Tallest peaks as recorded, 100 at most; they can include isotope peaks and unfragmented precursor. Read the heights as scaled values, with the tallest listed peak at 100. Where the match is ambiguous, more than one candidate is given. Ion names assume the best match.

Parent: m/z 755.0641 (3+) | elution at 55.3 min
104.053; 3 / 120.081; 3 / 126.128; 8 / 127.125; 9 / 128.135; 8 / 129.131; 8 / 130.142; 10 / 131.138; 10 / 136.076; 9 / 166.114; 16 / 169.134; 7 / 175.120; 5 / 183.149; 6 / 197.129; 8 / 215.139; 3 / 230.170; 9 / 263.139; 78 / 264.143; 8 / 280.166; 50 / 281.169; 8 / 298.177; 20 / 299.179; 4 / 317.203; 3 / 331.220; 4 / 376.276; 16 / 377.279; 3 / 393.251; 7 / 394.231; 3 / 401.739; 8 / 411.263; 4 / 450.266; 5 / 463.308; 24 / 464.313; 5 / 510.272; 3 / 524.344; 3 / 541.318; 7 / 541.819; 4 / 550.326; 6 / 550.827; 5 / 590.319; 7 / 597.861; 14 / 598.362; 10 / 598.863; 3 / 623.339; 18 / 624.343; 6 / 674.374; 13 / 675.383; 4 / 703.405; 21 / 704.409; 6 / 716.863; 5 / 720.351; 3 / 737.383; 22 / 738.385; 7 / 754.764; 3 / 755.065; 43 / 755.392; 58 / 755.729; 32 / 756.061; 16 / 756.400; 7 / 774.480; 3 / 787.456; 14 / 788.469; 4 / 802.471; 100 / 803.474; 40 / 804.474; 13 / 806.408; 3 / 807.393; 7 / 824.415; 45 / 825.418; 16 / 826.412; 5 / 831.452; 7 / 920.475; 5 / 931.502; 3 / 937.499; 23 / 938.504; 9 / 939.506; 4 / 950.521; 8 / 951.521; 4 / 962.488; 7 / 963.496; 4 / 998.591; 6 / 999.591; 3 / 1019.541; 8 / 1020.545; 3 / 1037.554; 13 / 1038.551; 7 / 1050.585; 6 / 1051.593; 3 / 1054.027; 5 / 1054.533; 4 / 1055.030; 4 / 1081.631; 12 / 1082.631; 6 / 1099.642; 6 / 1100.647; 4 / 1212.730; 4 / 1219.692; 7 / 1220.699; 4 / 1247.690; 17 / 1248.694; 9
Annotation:
mz,ion
175.120,y1 +R
331.220,y2 +R
166.114,y2^2+
716.863,y12^2+
831.452,b5
962.488,b6 +M
755.065,prec^3+
104.053,immonium M
230.170,tag ion
126.128,reporter
127.125,reporter
128.135,reporter
129.131,reporter
130.142,reporter
131.138,reporter
963.496,b6 isotope
Suggested sequence: (tmt)-LELMDMIAENVLSEDRR, 0.90
Formula: C92[13C]4H164N25[15N]O32S2 | Calculated mass: 2262.1551 Da | Error: +6.8 ppm | Share of listed intensity explained: 13% | Backbone bonds with an ion: 4 of 16 | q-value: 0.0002 | From protein: Vacuolar protein sorting-associated protein 33A (Vps33a, Q63615) | Location: 87-103 | Order not fixed by the main ion series: L1-D5, I7-D15
Likely also present: (tmt)-SLC(cam)LVPVTLLLSNC(cam)SK(tmt)/3 at m/z 754.78, with y1 376.276, y2 463.308, b3 590.319, y3 623.339, b4 703.405, y4 737.383, b5 802.471, y5 824.415, y6 937.499, b7 998.591, y7 1050.585, b8 1099.642, b9 1212.730

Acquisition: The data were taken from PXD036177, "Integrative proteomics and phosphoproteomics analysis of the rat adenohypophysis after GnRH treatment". The sample under study is from Rattus norvegicus. Conditions of this sample: material: adenohypophysis; multiplexed conditions: negative control and GnRH (gonadorelin) treated. Proteolytic enzyme: trypsin. Measured on Q Exactive HF (HCD).